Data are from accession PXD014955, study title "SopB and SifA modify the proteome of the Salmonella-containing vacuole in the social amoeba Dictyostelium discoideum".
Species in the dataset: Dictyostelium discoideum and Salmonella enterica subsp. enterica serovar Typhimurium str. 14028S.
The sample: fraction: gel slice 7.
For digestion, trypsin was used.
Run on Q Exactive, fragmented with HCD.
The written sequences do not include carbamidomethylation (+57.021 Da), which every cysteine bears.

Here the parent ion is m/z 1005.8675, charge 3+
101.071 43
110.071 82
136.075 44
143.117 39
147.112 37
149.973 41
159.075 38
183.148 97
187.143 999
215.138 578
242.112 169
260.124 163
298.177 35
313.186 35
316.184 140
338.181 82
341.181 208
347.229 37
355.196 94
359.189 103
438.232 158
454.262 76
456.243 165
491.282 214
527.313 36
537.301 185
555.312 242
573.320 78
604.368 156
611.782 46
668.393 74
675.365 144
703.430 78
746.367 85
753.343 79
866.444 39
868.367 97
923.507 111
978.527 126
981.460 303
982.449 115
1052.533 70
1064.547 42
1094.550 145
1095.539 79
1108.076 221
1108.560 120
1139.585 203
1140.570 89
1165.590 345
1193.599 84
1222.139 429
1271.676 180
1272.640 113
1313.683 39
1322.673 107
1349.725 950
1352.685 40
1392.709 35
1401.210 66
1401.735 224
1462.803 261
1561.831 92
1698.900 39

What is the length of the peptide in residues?
Length: 30 residues.

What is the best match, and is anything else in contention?
TLTGTVIDSGDGVTHVIPISEGYVIGSSIK (prob. 99%)

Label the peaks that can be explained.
{"a2": 187.143, "y13": 1349.725, "b2": 215.138, "y24++": 1222.139, "y23++": 1165.590, "y14": 1462.803, "b6-H2O": 555.312, "y22++": 1108.076, "y5": 491.282, "y11": 1139.585, "y25++": 1271.676, "internal TGT-H2O": 242.112, "b5-H2O": 456.243, "internal TGT": 260.124, "y6": 604.368, "y13++": 675.365, "b3": 316.184, "y19++": 978.527, "y9": 923.507, "internal TGTV": 359.189, "b4-H2O": 355.196, "internal VTH": 338.181, "imm. H": 110.071, "b6": 573.320, "y7": 703.430, "b7-H2O": 668.393, "y28++": 1401.210, "imm. Y": 136.075, "y21++": 1064.547, "y16": 1698.900, "y26-NH3++": 1313.683, "internal TG": 159.075, "y1": 147.112, "y3": 347.229, "y28-NH3++": 1392.709, "b3-H2O": 298.177}

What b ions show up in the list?
b2, b3 and b6.